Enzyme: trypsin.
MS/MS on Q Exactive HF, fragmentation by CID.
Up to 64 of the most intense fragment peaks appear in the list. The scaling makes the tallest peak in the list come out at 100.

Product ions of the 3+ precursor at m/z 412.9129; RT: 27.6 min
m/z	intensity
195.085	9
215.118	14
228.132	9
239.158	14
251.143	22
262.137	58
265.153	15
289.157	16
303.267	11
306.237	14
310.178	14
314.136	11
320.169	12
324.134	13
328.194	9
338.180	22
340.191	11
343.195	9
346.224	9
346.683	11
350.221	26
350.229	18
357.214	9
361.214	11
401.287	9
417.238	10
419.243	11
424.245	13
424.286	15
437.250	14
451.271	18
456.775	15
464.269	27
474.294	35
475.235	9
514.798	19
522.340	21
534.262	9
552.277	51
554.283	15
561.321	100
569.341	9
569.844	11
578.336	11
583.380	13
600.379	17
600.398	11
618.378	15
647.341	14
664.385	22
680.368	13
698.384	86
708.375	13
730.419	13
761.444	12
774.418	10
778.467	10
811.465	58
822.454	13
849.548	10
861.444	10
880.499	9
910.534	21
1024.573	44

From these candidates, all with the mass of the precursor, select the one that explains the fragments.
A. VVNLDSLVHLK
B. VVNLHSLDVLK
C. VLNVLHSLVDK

C (VLNVLHSLVDK).

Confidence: very high, 99%
Marked peaks:
ion	m/z
y2 +DK	262.137
y3 +V	361.214
y4 +L	474.294
y5 +S	561.321
y6 +H	698.384
y7 +L	811.465
y8 +V	910.534
y9 +N	1024.573
y10++ +L	569.341
y3-H2O	343.195
y6-H2O	680.368
b3-NH3	310.178
int. LHS-H2O	320.169
int. LHS	338.180
int. VLH	350.221
int. VLHS	437.250
y10++ isotope	569.844